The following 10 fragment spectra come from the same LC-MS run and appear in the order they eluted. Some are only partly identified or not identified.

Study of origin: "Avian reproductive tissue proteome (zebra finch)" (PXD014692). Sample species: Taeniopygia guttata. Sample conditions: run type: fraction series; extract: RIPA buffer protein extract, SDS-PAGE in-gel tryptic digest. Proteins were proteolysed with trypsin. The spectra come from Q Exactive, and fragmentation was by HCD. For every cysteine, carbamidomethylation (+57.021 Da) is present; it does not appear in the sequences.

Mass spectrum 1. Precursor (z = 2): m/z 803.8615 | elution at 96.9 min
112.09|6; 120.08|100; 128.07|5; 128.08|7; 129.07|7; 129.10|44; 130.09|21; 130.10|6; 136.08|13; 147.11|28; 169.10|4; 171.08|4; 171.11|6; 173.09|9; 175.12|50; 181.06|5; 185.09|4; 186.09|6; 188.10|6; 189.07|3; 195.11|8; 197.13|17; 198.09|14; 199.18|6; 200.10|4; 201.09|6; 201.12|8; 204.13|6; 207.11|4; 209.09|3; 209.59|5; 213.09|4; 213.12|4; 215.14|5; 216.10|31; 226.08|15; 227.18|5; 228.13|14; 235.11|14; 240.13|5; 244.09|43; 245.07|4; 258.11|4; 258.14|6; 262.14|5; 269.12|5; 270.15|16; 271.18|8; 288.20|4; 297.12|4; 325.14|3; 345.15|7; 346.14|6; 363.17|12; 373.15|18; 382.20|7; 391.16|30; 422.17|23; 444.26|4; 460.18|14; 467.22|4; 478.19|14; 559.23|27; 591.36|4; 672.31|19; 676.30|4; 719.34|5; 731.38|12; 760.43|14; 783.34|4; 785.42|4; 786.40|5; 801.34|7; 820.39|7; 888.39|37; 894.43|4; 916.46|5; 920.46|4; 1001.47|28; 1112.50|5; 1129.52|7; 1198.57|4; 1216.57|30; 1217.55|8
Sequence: (fo)-NTFSQLSELHCDK
Certainty: very likely
Assigned peaks: 120.08: F immonium, 129.10: y1-H2O, 130.09: y1-NH3, 147.11: y1, 201.12: int(LS), 207.11: int(FS-CO), 216.10: a2, 226.08: b2-H2O, 235.11: int(FS), 244.09: b2, 262.14: y2, 363.17: a3, 373.15: b3-H2O, 391.16: b3, 422.17: y3, 460.18: b4-H2O, 478.19: b4, 559.23: y4, 672.31: y5, 719.34: b6, 783.34: y6-H2O, 888.39: y7, 1001.47: y8, 1112.50: y9-NH3, 1129.52: y9, 1216.57: y10

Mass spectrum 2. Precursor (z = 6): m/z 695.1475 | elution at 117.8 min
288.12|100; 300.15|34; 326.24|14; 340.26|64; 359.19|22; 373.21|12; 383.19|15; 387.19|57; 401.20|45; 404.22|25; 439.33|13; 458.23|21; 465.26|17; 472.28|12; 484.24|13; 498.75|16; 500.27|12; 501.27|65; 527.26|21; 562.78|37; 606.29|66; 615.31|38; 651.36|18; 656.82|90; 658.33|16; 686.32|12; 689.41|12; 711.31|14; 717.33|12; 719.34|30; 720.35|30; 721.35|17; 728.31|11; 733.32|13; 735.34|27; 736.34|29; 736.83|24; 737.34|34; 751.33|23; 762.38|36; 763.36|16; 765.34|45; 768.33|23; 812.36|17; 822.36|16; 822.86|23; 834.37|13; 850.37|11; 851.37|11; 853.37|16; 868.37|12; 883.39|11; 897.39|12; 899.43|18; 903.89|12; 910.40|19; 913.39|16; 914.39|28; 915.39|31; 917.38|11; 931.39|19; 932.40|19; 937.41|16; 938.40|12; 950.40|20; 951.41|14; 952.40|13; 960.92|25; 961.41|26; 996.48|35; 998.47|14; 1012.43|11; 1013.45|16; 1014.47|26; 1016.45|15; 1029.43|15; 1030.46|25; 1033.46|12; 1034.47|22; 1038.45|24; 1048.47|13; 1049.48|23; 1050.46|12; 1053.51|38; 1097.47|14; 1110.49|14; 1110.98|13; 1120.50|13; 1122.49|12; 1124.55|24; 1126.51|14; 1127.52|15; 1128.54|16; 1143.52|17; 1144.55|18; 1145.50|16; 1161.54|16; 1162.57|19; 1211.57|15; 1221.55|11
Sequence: VTGEITGLADGEHGFHVHEFGDNTN(deam)GCTSAGPHFNPEQK isolated at M+1
Certainty: likely
Also possible: VTGEITGLADGEHGFHVHEFGDNTNGCTSAGPHFNPEQK isolated at M+2 (long shot); VTGEITGLADGEHGFHVHEFGDN(deam)TNGCTSAGPHFNPEQK isolated at M+1 (long shot)
A deamidated peptide is hard to tell from a heavier isotope of the unmodified one.
Assigned peaks for the first candidate: 288.12: int(TGE), 300.15: int(GEI), 359.19: a4, 387.19: b4, 401.20: int(TGEI), 404.22: y3, 472.28: a5, 484.24: y4-NH3, 498.75: y8++, 500.27: b5, 501.27: y4, 527.26: y9++, 562.78: y10++, 606.29: y11++, 615.31: y5, 656.82: y12++, 658.33: b7, 728.31: y13-NH3++, 736.83: y13++, 737.34: y13++ 13C, 762.38: y6, 765.34: y14++, 822.86: y15++, 899.43: y7, 996.48: y8, 1016.45: y19++, 1053.51: y9, 1124.55: y10, 1145.50: y21-H2O++, 1211.57: y11

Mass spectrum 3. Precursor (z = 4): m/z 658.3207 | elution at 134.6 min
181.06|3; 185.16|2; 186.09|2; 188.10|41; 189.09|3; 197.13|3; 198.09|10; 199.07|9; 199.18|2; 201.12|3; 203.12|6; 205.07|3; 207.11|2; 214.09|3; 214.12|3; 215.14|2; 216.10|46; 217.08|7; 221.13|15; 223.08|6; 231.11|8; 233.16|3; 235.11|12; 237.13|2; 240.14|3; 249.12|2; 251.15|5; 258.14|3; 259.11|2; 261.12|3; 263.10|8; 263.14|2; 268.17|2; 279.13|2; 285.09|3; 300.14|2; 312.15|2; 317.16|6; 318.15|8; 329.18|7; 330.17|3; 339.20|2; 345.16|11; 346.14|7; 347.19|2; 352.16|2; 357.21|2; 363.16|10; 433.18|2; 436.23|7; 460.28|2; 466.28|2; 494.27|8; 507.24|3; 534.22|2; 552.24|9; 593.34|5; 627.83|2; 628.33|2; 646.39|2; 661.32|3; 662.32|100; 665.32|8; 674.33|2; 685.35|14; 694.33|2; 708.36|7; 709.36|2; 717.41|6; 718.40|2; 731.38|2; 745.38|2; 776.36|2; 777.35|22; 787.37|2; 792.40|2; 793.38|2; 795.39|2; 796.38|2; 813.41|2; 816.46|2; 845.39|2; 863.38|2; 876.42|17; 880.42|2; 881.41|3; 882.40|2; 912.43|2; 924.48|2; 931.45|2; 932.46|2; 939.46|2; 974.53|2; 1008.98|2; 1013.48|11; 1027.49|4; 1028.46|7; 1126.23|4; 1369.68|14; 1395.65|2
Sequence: CFAQ(deam)LSKLHCEKLHVDPENFR isolated at M+1
Certainty: likely
Also possible: CFAQLSKLHCEKLHVDPENFR isolated at M+2 (long shot)
A deamidated peptide is hard to tell from a heavier isotope of the unmodified one.
Assigned peaks for the first candidate: 312.15: int(VDP), 330.17: int(Q(deam)LS), 352.16: int(HVD), 436.23: y3, 466.28: int(SKLH), 507.24: y8++, 627.83: y10++, 662.32: y5, 777.35: y6, 876.42: y7, 932.46: b8-NH3, 1013.48: y8

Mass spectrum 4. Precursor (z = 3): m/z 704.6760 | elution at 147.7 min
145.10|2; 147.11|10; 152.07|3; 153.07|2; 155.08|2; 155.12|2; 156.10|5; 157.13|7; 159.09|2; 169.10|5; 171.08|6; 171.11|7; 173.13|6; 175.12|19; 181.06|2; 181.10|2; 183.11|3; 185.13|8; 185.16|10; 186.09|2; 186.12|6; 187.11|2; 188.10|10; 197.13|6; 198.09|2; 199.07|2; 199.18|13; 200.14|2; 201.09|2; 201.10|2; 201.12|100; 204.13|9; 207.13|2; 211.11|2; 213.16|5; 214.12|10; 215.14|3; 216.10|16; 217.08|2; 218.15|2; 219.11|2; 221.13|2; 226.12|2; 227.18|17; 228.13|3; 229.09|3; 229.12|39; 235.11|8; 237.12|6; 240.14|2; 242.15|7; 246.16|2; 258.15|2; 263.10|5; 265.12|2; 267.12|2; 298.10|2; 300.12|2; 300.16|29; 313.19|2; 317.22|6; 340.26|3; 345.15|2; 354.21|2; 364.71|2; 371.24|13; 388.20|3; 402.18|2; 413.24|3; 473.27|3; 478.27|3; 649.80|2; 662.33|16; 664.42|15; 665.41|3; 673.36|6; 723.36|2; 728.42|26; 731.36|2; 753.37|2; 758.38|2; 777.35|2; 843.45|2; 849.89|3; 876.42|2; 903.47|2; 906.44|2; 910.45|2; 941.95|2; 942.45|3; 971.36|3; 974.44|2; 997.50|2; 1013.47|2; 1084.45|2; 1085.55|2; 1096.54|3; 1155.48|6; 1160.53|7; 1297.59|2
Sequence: DIAILQCHGEMDPM(ox)IPVR isolated at M+1
Certainty: very likely
Assigned peaks: 157.13: int(IA-CO), 175.12: y1, 185.13: int(IA), 186.12: y3++, 197.13: int(PV), 199.18: int(IL-CO), 201.12: a2, 211.11: b2-H2O, 227.18: int(IL), 229.12: b2, 242.15: int(LQ), 298.10: int(CH), 300.16: b3, 354.21: y3-NH3, 364.71: y6++, 371.24: y3, 402.18: int(LQC), 413.24: b4, 728.42: y6, 843.45: y7, 849.89: y14++, 906.44: y15++, 941.95: y16++, 942.45: y16++ 13C, 1160.53: y10, 1297.59: y11

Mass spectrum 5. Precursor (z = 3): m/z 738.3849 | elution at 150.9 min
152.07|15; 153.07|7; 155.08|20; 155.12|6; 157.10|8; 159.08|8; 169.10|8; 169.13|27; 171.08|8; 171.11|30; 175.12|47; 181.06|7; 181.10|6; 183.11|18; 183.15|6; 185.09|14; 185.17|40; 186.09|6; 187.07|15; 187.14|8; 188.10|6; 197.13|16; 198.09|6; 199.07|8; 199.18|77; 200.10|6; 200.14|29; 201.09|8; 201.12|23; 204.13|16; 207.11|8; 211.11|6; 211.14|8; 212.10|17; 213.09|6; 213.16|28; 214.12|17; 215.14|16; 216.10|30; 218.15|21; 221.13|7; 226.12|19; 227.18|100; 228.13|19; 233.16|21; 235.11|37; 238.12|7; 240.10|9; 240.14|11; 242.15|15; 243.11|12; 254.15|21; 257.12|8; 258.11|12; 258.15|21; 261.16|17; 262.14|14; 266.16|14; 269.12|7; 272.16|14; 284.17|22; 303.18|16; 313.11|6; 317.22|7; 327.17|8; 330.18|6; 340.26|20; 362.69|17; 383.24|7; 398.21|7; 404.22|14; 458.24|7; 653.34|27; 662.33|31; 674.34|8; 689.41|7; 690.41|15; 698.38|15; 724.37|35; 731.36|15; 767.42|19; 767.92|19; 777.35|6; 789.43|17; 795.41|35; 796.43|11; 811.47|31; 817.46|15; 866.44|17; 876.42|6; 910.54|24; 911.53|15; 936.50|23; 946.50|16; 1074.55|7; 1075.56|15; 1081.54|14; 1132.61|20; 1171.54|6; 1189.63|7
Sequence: unassigned

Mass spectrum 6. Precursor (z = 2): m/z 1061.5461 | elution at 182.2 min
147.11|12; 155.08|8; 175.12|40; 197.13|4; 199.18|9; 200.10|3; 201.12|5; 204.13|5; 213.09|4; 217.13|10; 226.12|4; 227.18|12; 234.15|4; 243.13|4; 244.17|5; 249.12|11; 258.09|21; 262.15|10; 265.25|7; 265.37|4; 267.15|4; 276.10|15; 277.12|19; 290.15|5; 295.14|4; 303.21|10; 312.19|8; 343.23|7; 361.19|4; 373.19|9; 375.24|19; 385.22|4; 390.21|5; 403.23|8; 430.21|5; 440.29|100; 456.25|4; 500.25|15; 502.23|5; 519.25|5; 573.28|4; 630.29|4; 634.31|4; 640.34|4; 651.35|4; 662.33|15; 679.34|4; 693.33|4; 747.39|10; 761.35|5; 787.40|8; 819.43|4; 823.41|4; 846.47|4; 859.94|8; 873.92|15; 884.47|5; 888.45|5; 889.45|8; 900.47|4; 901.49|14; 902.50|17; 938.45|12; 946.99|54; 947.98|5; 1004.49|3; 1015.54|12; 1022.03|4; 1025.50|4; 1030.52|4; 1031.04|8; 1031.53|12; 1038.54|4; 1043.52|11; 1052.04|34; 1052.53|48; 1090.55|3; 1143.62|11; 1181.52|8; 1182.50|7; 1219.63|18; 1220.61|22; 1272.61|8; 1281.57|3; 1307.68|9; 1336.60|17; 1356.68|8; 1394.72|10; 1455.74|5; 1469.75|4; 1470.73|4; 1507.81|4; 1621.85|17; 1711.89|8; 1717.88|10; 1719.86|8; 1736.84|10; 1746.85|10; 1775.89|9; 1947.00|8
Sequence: LDRDN(deam)LSYIEHIFEISR isolated at M+1
Certainty: likely
Also possible: LDRDNLSYIEHIFEISR isolated at M+2 (long shot)
A deamidated peptide is hard to tell from a heavier isotope of the unmodified one.
Assigned peaks for the first candidate: 175.12: y1, 201.12: a2, 262.15: y2, 375.24: y3, 385.22: b3, 500.25: b4, 634.31: y5-NH3, 651.35: y5, 747.39: y6-NH3, 873.92: b14++, 884.47: y7-NH3, 901.49: y7, 902.50: y7 13C, 946.99: y15++, 1004.49: y16++, 1030.52: y8, 1052.04: precursor-H2O++, 1052.53: precursor-NH3++, 1143.62: y9, 1470.73: b12, 1736.84: y14, 1746.85: b14

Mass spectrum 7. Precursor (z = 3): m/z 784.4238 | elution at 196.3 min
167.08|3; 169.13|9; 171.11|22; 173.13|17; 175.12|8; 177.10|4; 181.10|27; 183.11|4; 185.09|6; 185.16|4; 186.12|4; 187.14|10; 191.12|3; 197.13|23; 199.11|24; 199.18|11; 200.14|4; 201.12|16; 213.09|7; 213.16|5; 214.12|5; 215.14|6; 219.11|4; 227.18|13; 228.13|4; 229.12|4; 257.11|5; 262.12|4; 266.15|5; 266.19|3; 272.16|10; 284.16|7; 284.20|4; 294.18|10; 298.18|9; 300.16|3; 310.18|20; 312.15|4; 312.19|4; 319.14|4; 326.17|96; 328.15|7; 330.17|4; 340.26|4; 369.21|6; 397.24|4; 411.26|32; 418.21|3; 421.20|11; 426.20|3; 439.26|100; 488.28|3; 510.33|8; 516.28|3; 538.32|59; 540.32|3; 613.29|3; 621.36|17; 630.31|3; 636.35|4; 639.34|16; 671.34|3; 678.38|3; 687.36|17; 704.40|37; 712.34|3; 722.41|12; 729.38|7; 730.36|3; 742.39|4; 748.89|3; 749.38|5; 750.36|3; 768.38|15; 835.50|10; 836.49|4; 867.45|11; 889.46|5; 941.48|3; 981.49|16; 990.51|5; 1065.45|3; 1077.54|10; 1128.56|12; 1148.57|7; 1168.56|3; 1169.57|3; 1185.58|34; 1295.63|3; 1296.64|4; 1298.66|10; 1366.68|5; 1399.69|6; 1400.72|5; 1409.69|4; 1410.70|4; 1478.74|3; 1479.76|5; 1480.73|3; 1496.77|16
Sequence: (fo)-LGEIVTTIPTIGFNVETVEYK
Certainty: likely
Assigned peaks: 171.11: a2, 181.10: b2-H2O, 199.11: b2, 272.16: int(TIG), 294.18: int(TIP-H2O), 300.16: a3, 310.18: y2, 312.15: int(VET-H2O), 312.19: int(TIP), 319.14: int(GFN), 330.17: int(VET), 369.21: int(PTIG), 418.21: int(GFNV), 421.20: y3-H2O, 516.28: int(PTIGF), 639.34: y5, 748.89: y13++, 749.38: y13++ 13C, 750.36: y6-H2O, 768.38: y6, 867.45: y7, 981.49: y8, 1128.56: y9, 1168.56: y10-NH3, 1169.57: y10-NH3 13C, 1185.58: y10, 1298.66: y11, 1496.77: y13

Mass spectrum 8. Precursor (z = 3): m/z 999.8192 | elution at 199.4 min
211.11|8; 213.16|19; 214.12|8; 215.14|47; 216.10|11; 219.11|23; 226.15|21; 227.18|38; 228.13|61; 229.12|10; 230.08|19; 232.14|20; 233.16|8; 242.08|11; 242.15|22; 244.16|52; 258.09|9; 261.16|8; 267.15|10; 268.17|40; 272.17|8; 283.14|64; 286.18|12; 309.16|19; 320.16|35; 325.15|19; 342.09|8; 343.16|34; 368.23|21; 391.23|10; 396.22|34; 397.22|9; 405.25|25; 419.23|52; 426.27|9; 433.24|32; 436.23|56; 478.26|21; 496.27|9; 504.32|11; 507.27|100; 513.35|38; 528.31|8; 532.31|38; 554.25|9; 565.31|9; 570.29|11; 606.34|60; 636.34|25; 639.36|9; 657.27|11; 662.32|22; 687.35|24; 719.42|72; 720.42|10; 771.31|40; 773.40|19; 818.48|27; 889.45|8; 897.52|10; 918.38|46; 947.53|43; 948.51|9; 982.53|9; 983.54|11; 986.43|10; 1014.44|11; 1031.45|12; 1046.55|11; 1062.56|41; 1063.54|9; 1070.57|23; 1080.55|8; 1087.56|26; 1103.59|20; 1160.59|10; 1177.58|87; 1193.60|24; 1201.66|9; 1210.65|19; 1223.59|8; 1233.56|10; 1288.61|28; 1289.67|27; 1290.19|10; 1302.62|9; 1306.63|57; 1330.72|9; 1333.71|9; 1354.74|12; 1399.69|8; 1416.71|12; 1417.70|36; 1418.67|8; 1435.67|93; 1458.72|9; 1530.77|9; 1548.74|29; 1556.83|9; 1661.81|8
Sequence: ITAFVPNDGCLNFIEEN(deam)DEVLVAGFGR
Certainty: near certain
Assigned peaks: 215.14: b2, 228.13: int(VAG), 232.14: y2, 268.17: b3-H2O, 286.18: b3, 320.16: int(TAF), 405.25: a4, 419.23: int(TAFV), 433.24: b4, 436.23: y4, 504.32: a5, 507.27: y5, 532.31: b5, 606.34: y6, 657.27: int(PNDGCL), 719.42: y7, 818.48: y8, 947.53: y9, 1062.56: y10, 1177.58: y11, 1233.56: y22++, 1288.61: y12-H2O, 1302.62: b12, 1306.63: y12, 1435.67: y13, 1548.74: y14

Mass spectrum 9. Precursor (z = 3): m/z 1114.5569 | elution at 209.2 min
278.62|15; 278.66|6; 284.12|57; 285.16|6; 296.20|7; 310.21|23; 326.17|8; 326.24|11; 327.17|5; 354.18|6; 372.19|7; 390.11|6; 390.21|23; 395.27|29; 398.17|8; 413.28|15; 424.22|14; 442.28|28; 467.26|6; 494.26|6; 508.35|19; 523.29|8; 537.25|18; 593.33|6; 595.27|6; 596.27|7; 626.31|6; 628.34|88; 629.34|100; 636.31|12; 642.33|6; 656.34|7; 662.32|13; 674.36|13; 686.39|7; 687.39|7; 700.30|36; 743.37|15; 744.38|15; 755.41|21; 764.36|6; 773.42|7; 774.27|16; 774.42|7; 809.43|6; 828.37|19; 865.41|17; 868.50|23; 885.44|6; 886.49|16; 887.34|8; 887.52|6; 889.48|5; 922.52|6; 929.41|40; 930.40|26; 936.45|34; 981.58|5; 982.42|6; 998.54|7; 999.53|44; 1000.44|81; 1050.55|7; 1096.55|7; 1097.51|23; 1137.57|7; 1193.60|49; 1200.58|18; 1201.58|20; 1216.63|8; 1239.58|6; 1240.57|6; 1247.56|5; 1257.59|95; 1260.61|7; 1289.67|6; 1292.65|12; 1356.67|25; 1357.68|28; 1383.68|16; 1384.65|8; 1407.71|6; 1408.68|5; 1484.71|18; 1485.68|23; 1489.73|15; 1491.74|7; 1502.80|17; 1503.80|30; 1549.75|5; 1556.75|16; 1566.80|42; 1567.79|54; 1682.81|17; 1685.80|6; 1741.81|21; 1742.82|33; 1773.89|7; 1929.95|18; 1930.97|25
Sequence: VLLSICSLLTDCNPADPLVGSIATQYM(ox)TNR isolated at M+3
Certainty: near certain
Assigned peaks: 284.12: int(PAD), 310.21: int(PLV), 326.17: int(DPL), 326.24: b3, 390.11: int(DCN), 390.21: y3, 395.27: b4-H2O, 398.17: int(NPAD), 413.28: b4, 494.26: int(PADPL), 508.35: b5-H2O, 537.25: y4, 593.33: int(PADPLV), 636.31: y5-CH4SO, 686.39: b6, 700.30: y5, 755.41: b7-H2O, 773.42: b7, 774.42: b7 13C, 828.37: y6, 865.41: y7-CH4SO, 868.50: b8-H2O, 929.41: y7, 981.58: b9-H2O, 1000.44: y8, 1193.60: y11-CH4SO, 1200.58: y10, 1201.58: y10 13C, 1239.58: y11-H2O, 1240.57: y11-NH3, 1257.59: y11, 1356.67: y12, 1357.68: b12-H2O, 1489.73: b13, 1502.80: y14-CH4SO, 1503.80: y14-CH4SO 13C, 1549.75: y14-NH3, 1566.80: y14, 1567.79: y14 13C

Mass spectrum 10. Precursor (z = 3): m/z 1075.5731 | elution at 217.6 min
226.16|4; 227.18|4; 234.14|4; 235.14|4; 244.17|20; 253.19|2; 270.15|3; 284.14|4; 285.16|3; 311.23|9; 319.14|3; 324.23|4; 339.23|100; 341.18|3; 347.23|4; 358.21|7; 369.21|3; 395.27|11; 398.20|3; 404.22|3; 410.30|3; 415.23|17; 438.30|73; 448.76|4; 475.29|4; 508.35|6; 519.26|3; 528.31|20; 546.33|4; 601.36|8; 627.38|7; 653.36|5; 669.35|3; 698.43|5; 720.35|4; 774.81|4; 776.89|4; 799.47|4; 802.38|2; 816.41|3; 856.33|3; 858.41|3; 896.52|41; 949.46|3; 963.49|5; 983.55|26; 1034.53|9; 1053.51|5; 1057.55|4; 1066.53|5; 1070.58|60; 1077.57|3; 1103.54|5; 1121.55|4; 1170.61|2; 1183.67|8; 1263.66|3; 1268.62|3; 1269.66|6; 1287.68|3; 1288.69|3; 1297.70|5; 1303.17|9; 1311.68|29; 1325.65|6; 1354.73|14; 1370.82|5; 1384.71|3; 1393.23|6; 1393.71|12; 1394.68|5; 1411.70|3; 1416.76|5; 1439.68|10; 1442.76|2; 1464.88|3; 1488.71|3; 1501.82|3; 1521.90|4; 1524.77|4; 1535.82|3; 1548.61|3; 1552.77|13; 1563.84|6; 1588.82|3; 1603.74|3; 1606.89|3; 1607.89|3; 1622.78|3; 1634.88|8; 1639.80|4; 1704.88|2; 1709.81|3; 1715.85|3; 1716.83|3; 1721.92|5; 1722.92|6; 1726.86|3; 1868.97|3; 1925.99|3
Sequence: LLIVYPWTQRFFASFGNLSSPTAVLGNPK isolated at M+1
Certainty: very likely
Assigned peaks: 226.16: y2-H2O, 227.18: b2, 244.17: y2, 270.15: int(PTA), 285.16: int(GNL), 319.14: int(FGN), 341.18: y3-NH3, 358.21: y3, 369.21: int(PTAV), 398.20: y4-NH3, 415.23: y4, 448.76: y9++, 528.31: y5, 627.38: y6, 669.35: int(PWTQR), 698.43: y7, 799.47: y8, 816.41: int(PWTQRF), 896.52: y9, 983.55: y10, 1070.58: y11, 1183.67: y12, 1263.66: b22++, 1297.70: y13, 1303.17: y24-NH3++, 1311.68: y24++, 1354.73: y14, 1588.82: y16